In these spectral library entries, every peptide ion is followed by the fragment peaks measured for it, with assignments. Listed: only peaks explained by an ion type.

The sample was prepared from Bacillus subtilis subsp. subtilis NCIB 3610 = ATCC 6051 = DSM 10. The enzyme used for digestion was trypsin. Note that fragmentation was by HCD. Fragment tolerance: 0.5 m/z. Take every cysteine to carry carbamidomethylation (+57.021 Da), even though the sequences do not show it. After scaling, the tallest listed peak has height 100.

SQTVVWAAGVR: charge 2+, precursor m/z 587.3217
216.13 100 b2
299.14 77 b3-18
317.12 45 b3
331.13 24 y3
388.10 22 a4
398.13 47 b4-18
402.16 35 y4
416.15 34 b4
473.19 48 y5
659.22 98 y6
758.27 72 y7
857.38 26 y8
958.39 29 y9
Estimated confidence: secure, 99%

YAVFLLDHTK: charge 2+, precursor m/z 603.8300
207.15 72 a2
235.08 100 b2
334.12 24 b3
385.18 16 y3
500.22 13 y4
613.23 30 y5
614.20 14 y5 isotope
726.42 52 y6
727.43 14 y6 isotope
873.41 57 y7
874.35 18 y7 isotope
972.53 27 y8
973.63 14 y8 isotope
Estimated confidence: secure, 99%

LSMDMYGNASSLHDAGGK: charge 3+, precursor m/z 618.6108
201.07 74 b2
261.18 47 y3
332.14 70 y4 or b3
436.21 38 y9^2+
447.12 73 y5 or b4
472.14 88 y10^2+
557.37 59 y12^2+
584.20 100 y6
639.10 97 y13^2+
704.34 84 b13^2+ or y14^2+
784.28 46 y8
818.28 54 y16-18^2+
871.27 90 y9 or y17^2+
942.41 49 y10
943.51 35 y10 isotope
1113.44 55 y12
Estimated confidence: secure, 99%

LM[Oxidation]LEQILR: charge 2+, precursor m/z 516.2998
233.09 7 a2
243.09 3 b2-18
261.17 35 b2
270.11 2 y2-18
271.19 4 y2-17
288.18 11 y2
374.17 5 b3
401.26 9 y3
459.87 13 y7^2+
475.16 4 a4
529.28 20 y4
530.27 3 y4 isotope
640.42 3 y5-18
658.29 38 y5
659.37 7 y5 isotope
771.37 100 y6
772.34 31 y6 isotope
918.45 11 y7
919.50 3 y7 isotope
Estimated confidence: secure, 99%